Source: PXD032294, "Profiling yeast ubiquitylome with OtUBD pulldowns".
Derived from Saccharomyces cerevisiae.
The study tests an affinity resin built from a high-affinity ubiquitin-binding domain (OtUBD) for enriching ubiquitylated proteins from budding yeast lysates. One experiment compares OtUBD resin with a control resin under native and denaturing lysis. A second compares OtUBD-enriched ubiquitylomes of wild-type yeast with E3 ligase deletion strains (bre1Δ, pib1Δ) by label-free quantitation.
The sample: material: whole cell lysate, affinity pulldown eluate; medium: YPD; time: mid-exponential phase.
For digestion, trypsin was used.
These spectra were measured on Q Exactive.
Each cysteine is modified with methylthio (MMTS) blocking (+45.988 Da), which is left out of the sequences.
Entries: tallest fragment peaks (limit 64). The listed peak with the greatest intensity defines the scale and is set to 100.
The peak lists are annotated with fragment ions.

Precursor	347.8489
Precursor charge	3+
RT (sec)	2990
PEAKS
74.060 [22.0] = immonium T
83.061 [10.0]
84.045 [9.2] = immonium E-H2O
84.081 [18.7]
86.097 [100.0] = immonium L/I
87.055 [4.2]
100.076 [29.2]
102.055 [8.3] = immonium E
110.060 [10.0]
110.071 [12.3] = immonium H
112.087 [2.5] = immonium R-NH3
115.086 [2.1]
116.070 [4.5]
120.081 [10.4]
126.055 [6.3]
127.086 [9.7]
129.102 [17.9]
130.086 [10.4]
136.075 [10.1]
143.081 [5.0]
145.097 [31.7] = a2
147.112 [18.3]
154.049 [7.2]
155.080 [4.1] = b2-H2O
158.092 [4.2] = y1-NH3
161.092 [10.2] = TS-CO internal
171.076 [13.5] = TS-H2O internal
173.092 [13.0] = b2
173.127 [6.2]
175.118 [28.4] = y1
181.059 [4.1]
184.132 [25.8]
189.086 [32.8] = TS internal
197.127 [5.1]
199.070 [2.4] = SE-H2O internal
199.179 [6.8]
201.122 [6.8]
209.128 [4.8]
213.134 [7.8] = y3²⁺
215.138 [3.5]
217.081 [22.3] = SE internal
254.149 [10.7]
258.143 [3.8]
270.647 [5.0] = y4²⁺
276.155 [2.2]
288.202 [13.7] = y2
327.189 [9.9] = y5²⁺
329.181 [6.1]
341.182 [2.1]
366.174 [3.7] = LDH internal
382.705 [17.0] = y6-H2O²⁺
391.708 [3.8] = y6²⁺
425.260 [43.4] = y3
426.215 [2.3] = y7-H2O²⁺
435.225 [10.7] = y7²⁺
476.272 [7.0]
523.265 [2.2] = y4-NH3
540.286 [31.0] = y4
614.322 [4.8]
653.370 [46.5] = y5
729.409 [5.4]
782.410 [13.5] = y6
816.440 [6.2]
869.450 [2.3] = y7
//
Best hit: ATSELDHLR [secure, 99%]
Modifications: none
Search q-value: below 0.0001
Neutral mass: 1040.525 Da